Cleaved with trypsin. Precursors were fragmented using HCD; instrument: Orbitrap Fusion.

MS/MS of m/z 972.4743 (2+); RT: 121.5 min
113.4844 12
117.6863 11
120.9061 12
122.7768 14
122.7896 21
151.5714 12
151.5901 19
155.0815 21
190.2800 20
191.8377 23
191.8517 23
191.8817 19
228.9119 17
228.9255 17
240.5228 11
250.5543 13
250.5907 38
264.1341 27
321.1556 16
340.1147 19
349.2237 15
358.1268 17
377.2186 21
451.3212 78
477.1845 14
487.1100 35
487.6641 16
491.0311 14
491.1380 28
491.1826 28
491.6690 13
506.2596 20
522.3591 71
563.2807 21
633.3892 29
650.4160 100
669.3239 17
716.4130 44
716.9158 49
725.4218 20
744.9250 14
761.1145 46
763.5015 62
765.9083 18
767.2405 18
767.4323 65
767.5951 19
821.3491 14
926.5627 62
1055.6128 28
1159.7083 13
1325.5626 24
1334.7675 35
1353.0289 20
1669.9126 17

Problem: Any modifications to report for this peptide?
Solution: Yes, the peptide has acetylation on the N-terminus, phosphorylation on S7 and a TMTpro tag on K14.

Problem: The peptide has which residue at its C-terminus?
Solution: Lysine (K).

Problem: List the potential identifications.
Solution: (+42.01)-GEEGPPS(+79.97)LEYIQAK(+304.21) (almost certain)

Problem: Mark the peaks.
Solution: 650.42 = y3; 451.32 = y1; 522.36 = y2; 926.56 = y5; 763.50 = y4; 716.92 = y10-H3PO4 2+ 13C; 716.41 = y10-H3PO4 2+; 1334.77 = y9-H3PO4; 633.39 = y3-NH3; 1055.61 = y6; 340.11 = b3-H2O; 358.13 = b3; 744.93 = y11-H3PO4 2+

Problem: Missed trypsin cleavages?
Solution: There are none.

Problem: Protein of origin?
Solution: Phosphatidylinositol-3,5-bisphosphate 3-phosphatase MTMR4 (Mtmr4, Q91XS1), residues 2 to 15.

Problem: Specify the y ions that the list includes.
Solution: y1, y2, y3, y4, y5 and y6.